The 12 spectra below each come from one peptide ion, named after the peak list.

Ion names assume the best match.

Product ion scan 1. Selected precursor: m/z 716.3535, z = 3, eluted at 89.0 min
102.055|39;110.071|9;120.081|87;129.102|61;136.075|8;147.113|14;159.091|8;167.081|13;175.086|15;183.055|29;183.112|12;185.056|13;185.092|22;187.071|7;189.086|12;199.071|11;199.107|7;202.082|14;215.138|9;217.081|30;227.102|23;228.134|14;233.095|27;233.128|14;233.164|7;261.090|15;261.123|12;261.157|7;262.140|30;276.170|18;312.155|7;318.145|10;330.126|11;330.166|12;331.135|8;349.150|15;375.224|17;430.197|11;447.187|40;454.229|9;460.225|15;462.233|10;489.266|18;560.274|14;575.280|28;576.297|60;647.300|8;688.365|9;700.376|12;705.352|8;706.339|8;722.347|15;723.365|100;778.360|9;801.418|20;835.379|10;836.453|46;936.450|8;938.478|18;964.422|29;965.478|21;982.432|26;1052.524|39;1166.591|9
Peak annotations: 147.113 (y1), 262.140 (y2), 375.224 (y3), 489.266 (y4), 576.297 (y5), 723.365 (y6), 836.453 (y7), 1052.524 (y9), 261.090 (b2), 982.432 (b8), 129.102 (y1-H2O), 705.352 (y6-H2O), 706.339 (y6-NH3), 778.360 (b6-H2O), 835.379 (b7-H2O), 964.422 (b8-H2O), 647.300 (b11-H2O 2+), 102.055 (a1), 233.095 (a2), 187.071 (int. GE), 189.086 (int. SE-CO), 199.071 (int. SE-H2O), 202.082 (int. SN), 217.081 (int. SE), 228.134 (int. NL), 233.128 (int. PY-CO), 233.164 (int. IF-CO), 261.123 (int. PY), 261.157 (int. IF), 276.170 (int. FK), 312.155 (int. EIS-H2O), 318.145 (int. PYG), 330.166 (int. EIS), 349.150 (int. FSN), 447.187 (int. PYGE), 462.233 (int. IFSN), 560.274 (int. PYGEI), 120.081 (F immonium), 136.075 (Y immonium)
Hits:
* EMFKPYGEISEIFSNLDK - high, 99%
Molecular formula: C98H147N21O31S
Error: +4.4 ppm
Bond coverage: 10 of 17
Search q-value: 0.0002
Order not fixed by the main ion series: E1-M2, F3-E8, S10-E11

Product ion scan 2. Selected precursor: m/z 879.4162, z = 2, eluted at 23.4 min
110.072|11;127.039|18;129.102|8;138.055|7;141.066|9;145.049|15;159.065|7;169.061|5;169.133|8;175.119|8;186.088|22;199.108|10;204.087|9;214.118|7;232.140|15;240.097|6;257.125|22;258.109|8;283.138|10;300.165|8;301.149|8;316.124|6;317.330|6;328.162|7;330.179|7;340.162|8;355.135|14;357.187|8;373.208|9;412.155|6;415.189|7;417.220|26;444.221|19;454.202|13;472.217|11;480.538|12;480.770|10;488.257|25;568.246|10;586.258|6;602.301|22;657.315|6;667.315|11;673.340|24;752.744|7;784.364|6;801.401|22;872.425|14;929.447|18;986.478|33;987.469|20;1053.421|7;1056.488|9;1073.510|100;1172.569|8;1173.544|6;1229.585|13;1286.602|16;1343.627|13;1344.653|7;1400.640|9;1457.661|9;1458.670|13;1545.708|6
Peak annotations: 175.119 (y1), 232.140 (y2), 417.220 (y4), 488.257 (y5), 602.301 (y6), 673.340 (y7), 801.401 (y8), 872.425 (y9), 929.447 (y10), 986.478 (y11), 1073.510 (y12), 1172.569 (y13), 1229.585 (y14), 1286.602 (y15), 1343.627 (y16), 1400.640 (y17), 1457.661 (y18), 214.118 (b3), 301.149 (b4), 415.189 (b6), 472.217 (b7), 586.258 (b9), 784.364 (y8-NH3), 1056.488 (y12-NH3), 283.138 (b4-H2O), 340.162 (b5-H2O), 454.202 (b7-H2O), 568.246 (b9-H2O), 667.315 (b10-H2O), 444.221 (a7), 186.088 (int. AN), 257.125 (int. GAQ), 328.162 (int. GAQA), 1458.670 (y18 13C)
Hits:
* GGVSGGGGGVSGGAQANAGQGR - high, 99%
Molecular formula: C67H112N28O28
Error: -1.3 ppm
Bond coverage: 18 of 21
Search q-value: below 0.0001
Order not fixed by the main ion series: G1-V3, G19-Q20

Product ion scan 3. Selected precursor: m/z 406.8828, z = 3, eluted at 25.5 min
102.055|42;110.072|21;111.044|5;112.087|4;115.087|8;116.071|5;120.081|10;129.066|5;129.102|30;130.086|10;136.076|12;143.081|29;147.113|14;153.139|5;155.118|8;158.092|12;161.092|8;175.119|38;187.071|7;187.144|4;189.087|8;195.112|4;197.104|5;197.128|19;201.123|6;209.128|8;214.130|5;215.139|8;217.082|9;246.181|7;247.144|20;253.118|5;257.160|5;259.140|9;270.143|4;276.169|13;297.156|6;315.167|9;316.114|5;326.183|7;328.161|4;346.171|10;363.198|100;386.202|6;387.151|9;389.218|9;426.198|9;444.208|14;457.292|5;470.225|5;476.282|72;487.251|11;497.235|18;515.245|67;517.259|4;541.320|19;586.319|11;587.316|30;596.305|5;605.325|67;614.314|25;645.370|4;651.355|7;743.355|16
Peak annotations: 175.119 (y1), 276.169 (y2), 363.198 (y3), 476.282 (y4), 605.325 (y5), 517.259 (y9 2+), 315.167 (b3), 444.208 (b4), 515.245 (b5), 614.314 (b6), 743.355 (b7), 158.092 (y1-NH3), 259.140 (y2-NH3), 346.171 (y3-NH3), 587.316 (y5-H2O), 297.156 (b3-H2O), 426.198 (b4-H2O), 497.235 (b5-H2O), 596.305 (b6-H2O), 487.251 (a5), 586.319 (a6), 161.092 (int. ST-CO), 187.071 (int. GE), 189.087 (int. ST), 201.123 (int. IS), 316.114 (int. GEE), 387.151 (int. GEEA), 102.055 (E immonium), 112.087 (R-NH3 immonium)
Hits:
* KGEEAVEISTR - high, 99%
Molecular formula: C50H87N15O20
Error: +1.1 ppm
Bond coverage: 9 of 10
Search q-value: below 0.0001
Order not fixed by the main ion series: K1-G2

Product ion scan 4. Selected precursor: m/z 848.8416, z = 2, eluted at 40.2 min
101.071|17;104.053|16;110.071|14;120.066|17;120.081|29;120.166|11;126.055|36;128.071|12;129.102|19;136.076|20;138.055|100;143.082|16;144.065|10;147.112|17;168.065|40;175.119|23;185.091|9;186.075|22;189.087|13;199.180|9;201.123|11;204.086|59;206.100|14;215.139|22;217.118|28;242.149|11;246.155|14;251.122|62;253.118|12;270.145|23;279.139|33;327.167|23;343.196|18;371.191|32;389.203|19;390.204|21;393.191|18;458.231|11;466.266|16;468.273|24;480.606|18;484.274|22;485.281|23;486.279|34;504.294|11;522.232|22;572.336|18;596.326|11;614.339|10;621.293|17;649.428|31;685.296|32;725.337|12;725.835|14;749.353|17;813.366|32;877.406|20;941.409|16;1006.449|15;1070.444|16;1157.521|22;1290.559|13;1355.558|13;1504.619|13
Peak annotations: 175.119 (y1), 246.155 (y2), 393.191 (y3), 522.232 (y4), 685.296 (y5), 941.409 (y7), 458.231 (y4-CH4SO), 621.293 (y5-CH4SO), 749.353 (y6-CH4SO), 251.122 (a2), 101.071 (Q immonium), 104.053 (M immonium), 120.081 (F immonium), 136.076 (Y immonium)
Hits:
* MFSNM[Oxidation]EQQYEM[Oxidation]AR - fairly high, 85%
* M[Oxidation]FSNMEQQYEM[Oxidation]AR - very low, 15%
Molecular formula: C69H105N19O25S3
Error: -0.3 ppm
Bond coverage: 6 of 12
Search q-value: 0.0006
Order not fixed by the main ion series: M1-E6

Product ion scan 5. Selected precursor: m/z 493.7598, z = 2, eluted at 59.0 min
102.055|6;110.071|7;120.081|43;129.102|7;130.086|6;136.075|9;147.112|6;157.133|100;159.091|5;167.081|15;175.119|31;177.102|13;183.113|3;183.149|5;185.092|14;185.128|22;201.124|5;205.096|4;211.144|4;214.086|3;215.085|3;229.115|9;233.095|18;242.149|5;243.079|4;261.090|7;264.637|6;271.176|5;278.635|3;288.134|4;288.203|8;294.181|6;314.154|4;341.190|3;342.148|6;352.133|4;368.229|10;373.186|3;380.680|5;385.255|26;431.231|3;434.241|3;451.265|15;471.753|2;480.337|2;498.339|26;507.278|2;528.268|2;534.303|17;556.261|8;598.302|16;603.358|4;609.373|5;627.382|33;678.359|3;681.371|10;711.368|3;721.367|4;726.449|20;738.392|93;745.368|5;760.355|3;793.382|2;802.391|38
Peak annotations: 175.119 (y1), 288.203 (y2), 451.265 (y3), 598.302 (y4), 745.368 (y5), 373.186 (y5 2+), 802.391 (y6), 185.128 (b2), 242.149 (b3), 271.176 (y2-NH3), 434.241 (y3-NH3), 534.303 (y4-CH4SO), 681.371 (y5-CH4SO), 341.190 (y5-CH4SO 2+), 738.392 (y6-CH4SO), 157.133 (a2), 352.133 (int. GFM[Oxidation]), 120.081 (F immonium), 136.075 (Y immonium)
Hits:
* ALGFM[Oxidation]YLR - high, 99%
Molecular formula: C46H71N11O11S
Error: -0.5 ppm
Bond coverage: 6 of 7
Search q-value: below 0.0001
Order not fixed by the main ion series: A1-L2

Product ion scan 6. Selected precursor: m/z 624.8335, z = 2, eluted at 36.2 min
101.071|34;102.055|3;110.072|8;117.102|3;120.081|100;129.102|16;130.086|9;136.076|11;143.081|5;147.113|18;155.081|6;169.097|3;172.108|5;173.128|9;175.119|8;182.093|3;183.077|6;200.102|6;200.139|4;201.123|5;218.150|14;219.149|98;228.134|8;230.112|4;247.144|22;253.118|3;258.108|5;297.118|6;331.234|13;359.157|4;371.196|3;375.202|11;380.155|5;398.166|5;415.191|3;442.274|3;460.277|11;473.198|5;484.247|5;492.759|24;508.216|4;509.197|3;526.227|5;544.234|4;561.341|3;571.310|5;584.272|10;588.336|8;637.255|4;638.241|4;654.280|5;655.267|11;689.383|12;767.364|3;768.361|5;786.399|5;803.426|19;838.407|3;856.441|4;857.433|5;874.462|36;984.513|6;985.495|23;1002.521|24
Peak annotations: 147.113 (y1), 218.150 (y2), 331.234 (y3), 460.277 (y4), 588.336 (y5), 689.383 (y6), 803.426 (y7), 874.462 (y8), 1002.521 (y9), 247.144 (b2), 375.202 (b3), 129.102 (y1-H2O), 130.086 (y1-NH3), 200.139 (y2-H2O), 201.123 (y2-NH3), 571.310 (y5-NH3), 786.399 (y7-NH3), 857.433 (y8-NH3), 984.513 (y9-H2O), 985.495 (y9-NH3), 492.759 (y9-H2O 2+), 219.149 (a2), 172.108 (int. QA-CO), 200.102 (int. QA), 228.134 (int. VQ), 230.112 (int. TQ), 258.108 (int. QE), 359.157 (int. TQE), 415.191 (int. QANT), 473.198 (int. NTQE), 101.071 (Q immonium), 102.055 (E immonium), 120.081 (F immonium)
Hits:
* FVQANTQELAK - high, 99%
Molecular formula: C55H89N15O18
Error: +1.2 ppm
Bond coverage: 9 of 10
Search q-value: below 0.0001
Order not fixed by the main ion series: F1-V2

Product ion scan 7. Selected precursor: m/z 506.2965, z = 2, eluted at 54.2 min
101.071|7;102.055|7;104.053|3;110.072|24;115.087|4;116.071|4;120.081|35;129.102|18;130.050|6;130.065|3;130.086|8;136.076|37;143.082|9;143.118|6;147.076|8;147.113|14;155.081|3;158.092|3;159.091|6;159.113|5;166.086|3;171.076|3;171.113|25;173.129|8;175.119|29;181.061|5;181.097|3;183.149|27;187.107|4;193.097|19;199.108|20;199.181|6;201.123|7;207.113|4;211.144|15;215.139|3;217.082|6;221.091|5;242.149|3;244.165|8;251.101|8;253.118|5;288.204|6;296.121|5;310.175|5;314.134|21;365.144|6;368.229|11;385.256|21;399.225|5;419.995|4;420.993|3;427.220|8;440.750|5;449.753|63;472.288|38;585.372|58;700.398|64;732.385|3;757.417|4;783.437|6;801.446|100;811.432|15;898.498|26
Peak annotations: 175.119 (y1), 288.204 (y2), 385.256 (y3), 472.288 (y4), 585.372 (y5), 700.398 (y6), 801.446 (y7), 898.498 (y8), 449.753 (y8 2+), 211.144 (b2), 427.220 (b4), 158.092 (y1-NH3), 368.229 (y3-NH3), 783.437 (y7-H2O), 440.750 (y8-H2O 2+), 183.149 (a2), 399.225 (a4), 171.113 (int. PT-CO), 173.129 (int. LS-CO), 181.097 (int. PT-H2O), 199.108 (int. PT), 201.123 (int. LS), 217.082 (int. TD), 296.121 (int. PTD-H2O), 314.134 (int. PTD)
Hits:
* LPTDLSPIR - high, 99%
Molecular formula: C45H78N12O14
Error: +2.4 ppm
Bond coverage: 8 of 8
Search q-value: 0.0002
Order not fixed by the main ion series: none

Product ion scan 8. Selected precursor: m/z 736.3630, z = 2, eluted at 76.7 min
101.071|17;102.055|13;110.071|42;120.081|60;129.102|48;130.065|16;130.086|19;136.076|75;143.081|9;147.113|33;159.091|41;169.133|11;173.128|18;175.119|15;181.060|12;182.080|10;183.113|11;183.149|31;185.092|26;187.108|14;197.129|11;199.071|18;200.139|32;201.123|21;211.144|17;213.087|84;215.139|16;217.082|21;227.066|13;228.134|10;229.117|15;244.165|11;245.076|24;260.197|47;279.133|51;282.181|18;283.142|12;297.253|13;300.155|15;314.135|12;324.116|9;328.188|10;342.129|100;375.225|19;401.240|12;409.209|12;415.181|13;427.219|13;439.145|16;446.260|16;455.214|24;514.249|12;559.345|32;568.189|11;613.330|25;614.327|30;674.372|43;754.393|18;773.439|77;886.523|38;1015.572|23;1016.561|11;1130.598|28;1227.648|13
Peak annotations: 147.113 (y1), 260.197 (y2), 375.225 (y3), 446.260 (y4), 559.345 (y5), 674.372 (y6), 773.439 (y7), 886.523 (y8), 1015.572 (y9), 1130.598 (y10), 1227.648 (y11), 614.327 (y11 2+), 245.076 (b2), 342.129 (b3), 129.102 (y1-H2O), 130.086 (y1-NH3), 227.066 (b2-H2O), 324.116 (b3-H2O), 439.145 (b4-H2O), 568.189 (b5-H2O), 102.055 (a1), 217.082 (a2), 314.135 (a3), 185.092 (int. DP-CO), 201.123 (int. DL-CO), 213.087 (int. DP), 229.117 (int. DL), 300.155 (int. DLA), 328.188 (int. IVD), 415.181 (int. DLAD), 455.214 (int. PDEI)
Hits:
* EDPDEIVDLADLK - high, 99%
Molecular formula: C63H102N14O26
Error: +1.7 ppm
Bond coverage: 11 of 12
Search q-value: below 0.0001
Order not fixed by the main ion series: E1-D2

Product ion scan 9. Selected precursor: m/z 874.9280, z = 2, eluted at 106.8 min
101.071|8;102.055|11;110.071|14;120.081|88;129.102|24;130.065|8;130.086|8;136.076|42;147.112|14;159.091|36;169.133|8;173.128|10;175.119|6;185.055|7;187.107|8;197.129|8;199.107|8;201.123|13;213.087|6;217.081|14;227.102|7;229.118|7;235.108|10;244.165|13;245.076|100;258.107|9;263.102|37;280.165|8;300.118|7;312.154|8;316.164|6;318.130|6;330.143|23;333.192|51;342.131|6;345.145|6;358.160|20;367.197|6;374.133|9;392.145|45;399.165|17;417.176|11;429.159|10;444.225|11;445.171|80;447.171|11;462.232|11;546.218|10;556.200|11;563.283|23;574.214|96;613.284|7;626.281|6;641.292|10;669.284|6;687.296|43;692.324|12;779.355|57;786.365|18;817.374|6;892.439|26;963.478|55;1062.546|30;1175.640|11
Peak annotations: 147.112 (y1), 333.192 (y2), 462.232 (y3), 563.283 (y4), 692.324 (y5), 779.355 (y6), 892.439 (y7), 963.478 (y8), 1062.546 (y9), 1175.640 (y10), 330.143 (b3), 445.171 (b4), 574.214 (b5), 687.296 (b6), 786.365 (b7), 129.102 (y1-H2O), 130.086 (y1-NH3), 316.164 (y2-NH3), 444.225 (y3-H2O), 556.200 (b5-H2O), 669.284 (b6-H2O), 417.176 (a4), 546.218 (a5), 173.128 (int. IS-CO), 201.123 (int. IS), 217.081 (int. SE), 235.108 (int. FD-CO), 245.076 (int. DE), 263.102 (int. FD), 300.118 (int. SET-H2O), 318.130 (int. SET), 358.160 (int. DEL), 374.133 (int. FDE-H2O), 392.145 (int. FDE), 447.171 (int. SETE), 101.071 (Q immonium), 102.055 (E immonium), 120.081 (F immonium), 159.091 (W immonium)
Hits:
* [Gln->pyro-Glu]-QAFDELVAISETEWK - fairly high, 90%
Molecular formula: C80H117N17O27
Error: +6.3 ppm
Bond coverage: 12 of 14
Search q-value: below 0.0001
Order not fixed by the main ion series: Q1-F3

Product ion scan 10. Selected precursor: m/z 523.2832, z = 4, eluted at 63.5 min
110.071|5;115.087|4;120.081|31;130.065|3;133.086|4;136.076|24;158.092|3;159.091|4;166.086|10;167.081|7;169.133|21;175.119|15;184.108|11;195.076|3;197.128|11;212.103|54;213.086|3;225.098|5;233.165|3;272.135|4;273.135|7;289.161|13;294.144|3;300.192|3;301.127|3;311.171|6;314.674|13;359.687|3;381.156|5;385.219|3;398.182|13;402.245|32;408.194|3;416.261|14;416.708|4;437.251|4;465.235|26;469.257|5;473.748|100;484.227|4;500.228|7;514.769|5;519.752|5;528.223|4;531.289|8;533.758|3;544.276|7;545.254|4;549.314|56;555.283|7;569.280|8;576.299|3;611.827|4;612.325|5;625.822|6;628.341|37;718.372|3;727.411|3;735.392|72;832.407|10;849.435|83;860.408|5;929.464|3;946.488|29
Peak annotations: 175.119 (y1), 416.261 (y3), 531.289 (y4), 628.341 (y5), 314.674 (y5 2+), 727.411 (y6), 225.098 (b2), 437.251 (b4), 484.227 (b9 2+), 533.758 (b10 2+), 569.280 (b11 2+), 625.822 (b12 2+), 158.092 (y1-NH3), 110.071 (H immonium)
Hits:
* HSLVGKDDDVALIVPDLQR - fairly high, 90%
Molecular formula: C91H152N26O30
Error: -6.2 ppm
Bond coverage: 11 of 18
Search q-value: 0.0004
Order not fixed by the main ion series: H1-S2, L3-V4, G5-D9, L17-Q18

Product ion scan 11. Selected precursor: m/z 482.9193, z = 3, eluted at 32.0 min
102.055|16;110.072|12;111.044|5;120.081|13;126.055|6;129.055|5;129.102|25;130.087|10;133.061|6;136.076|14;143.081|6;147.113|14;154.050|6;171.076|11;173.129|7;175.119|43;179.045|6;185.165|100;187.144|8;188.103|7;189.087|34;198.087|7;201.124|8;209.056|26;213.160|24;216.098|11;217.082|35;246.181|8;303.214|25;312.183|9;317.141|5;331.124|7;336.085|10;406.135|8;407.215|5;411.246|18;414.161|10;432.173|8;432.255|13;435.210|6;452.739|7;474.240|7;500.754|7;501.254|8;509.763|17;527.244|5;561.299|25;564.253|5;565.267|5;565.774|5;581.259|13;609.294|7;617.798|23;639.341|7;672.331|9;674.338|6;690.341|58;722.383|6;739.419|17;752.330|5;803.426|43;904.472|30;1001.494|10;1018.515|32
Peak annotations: 175.119 (y1), 303.214 (y2), 432.255 (y3), 561.299 (y4), 690.341 (y5), 803.426 (y6), 904.472 (y7), 452.739 (y7 2+), 1018.515 (y8), 509.763 (y8 2+), 617.798 (y10 2+), 674.338 (y11 2+), 213.160 (b2), 672.331 (y5-H2O), 1001.494 (y8-NH3), 500.754 (y8-H2O 2+), 565.774 (y9-NH3 2+), 185.165 (a2), 173.129 (int. LS-CO), 188.103 (int. NT-CO), 189.087 (int. SE-CO), 198.087 (int. NT-H2O), 201.124 (int. LS), 216.098 (int. NT), 217.082 (int. SE), 331.124 (int. SEN), 432.173 (int. SENT), 102.055 (E immonium), 501.254 (y8-H2O 2+ 13C)
Hits:
* VLSENTLEEEKR - high, 99%
Molecular formula: C60H103N17O24
Error: -0.1 ppm
Bond coverage: 10 of 11
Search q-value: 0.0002
Order not fixed by the main ion series: S3-E4

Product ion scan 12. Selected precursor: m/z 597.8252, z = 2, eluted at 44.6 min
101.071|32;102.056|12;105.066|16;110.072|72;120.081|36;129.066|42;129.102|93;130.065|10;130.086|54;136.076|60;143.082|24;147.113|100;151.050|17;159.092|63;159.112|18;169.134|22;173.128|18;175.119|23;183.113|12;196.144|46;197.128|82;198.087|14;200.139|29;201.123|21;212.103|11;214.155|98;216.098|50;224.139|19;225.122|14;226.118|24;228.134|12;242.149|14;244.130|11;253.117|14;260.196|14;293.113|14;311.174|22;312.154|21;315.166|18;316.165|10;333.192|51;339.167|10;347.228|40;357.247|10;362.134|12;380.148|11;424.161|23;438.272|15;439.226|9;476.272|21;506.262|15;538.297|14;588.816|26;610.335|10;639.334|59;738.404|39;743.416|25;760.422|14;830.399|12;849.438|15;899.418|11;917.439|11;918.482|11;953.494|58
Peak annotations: 147.113 (y1), 260.196 (y2), 347.228 (y3), 476.272 (y4), 639.334 (y5), 738.404 (y6), 953.494 (y8), 242.149 (b2), 129.102 (y1-H2O), 130.086 (y1-NH3), 849.438 (y7-NH3), 224.139 (b2-H2O), 225.122 (b2-NH3), 311.174 (b3-H2O), 312.154 (b3-NH3), 439.226 (b4-H2O), 538.297 (b5-H2O), 830.399 (b7-H2O), 917.439 (b8-H2O), 101.071 (a1), 214.155 (a2), 588.816 (prec-H2O 2+), 173.128 (int. IS-CO), 183.113 (int. IS-H2O), 198.087 (int. SQ-H2O), 200.139 (int. QV-CO), 201.123 (int. IS), 216.098 (int. SQ), 228.134 (int. QV), 293.113 (int. YE), 315.166 (int. SQV), 362.134 (int. YES-H2O), 380.148 (int. YES), 102.056 (E immonium), 136.076 (Y immonium)
Hits:
* QISQVYESIK - high, 99%
Molecular formula: C53H87N13O18
Error: +5.6 ppm
Bond coverage: 7 of 9
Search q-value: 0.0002
Order not fixed by the main ion series: Q1-I2, S3-Q4

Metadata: Source species: Drosophila melanogaster. Proteins were subjected to digestion with trypsin. The instrument was Q Exactive, and the fragmentation method was HCD.